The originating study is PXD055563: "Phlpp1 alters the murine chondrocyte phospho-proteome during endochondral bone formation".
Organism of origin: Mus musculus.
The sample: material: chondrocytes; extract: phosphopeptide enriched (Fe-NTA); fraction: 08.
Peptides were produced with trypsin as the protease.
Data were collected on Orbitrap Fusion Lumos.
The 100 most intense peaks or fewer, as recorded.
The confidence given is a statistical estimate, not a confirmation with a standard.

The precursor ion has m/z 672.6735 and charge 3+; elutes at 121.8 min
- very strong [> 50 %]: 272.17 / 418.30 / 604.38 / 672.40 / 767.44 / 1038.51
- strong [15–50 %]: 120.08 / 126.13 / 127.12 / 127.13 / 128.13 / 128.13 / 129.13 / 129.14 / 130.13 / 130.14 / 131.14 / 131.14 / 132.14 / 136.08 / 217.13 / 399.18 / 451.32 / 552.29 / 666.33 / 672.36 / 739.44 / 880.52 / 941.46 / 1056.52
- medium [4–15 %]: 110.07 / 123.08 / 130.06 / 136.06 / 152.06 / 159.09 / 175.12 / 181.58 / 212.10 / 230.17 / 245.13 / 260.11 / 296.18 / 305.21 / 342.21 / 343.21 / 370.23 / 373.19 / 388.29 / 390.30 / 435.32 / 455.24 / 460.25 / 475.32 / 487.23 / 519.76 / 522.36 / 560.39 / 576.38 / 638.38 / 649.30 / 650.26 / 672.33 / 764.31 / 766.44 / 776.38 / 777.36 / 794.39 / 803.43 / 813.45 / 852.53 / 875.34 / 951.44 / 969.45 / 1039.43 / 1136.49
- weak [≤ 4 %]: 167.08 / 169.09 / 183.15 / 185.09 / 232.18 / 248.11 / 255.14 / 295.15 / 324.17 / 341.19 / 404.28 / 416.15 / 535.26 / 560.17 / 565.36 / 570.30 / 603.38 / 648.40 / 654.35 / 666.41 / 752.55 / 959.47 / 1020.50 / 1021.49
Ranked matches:
1. (+304.21)-LWYLPFQNPNS(+79.97)PR	very strong, 99%
Mods: a TMTpro tag on the N-terminus and phosphorylation on S11; Monoisotopic mass: 2014.9991 Da; Mass error: -0.2 ppm; Explained intensity: 72%; Bond coverage: 9 of 12; Protein match: Isoform 2 of Ataxin-7-like protein 3 (Atxn7l3, A2AWT3-2); Location: 160-172; Protein's organism: Mus musculus; Residues the ladder does not order: F6-Q7, P9-S11
Labelled peaks: 175.12 [y1], 272.17 [y2], 650.26 [y5], 764.31 [y6], 1039.43 [y8], 1136.49 [y9], 418.30 [b1], 604.38 [b2], 767.44 [b3], 880.52 [b4], 255.14 [y2-NH3], 341.19 [y3-H3PO4], 455.24 [y4-H3PO4], 552.29 [y5-H3PO4], 666.33 [y6-H3PO4], 794.39 [y7-H3PO4], 875.34 [y7-NH3], 941.46 [y8-H3PO4], 1038.51 [y9-H3PO4], 519.76 [y9-H3PO4++], 390.30 [a1], 576.38 [a2], 739.44 [a3], 852.53 [a4], 212.10 [NP internal], 217.13 [PF-CO internal], 245.13 [PF internal], 373.19 [PFQ internal], 487.23 [PFQN internal], 120.08 [immonium F], 136.08 [immonium Y], 159.09 [immonium W], 305.21 [whole tag], 126.13 [reporter], 127.12 [reporter], 127.13 [reporter], 128.13 [reporter], 128.13 [reporter], 129.13 [reporter], 129.14 [reporter], 130.13 [reporter], 130.14 [reporter], 131.14 [reporter], 131.14 [reporter], 132.14 [reporter]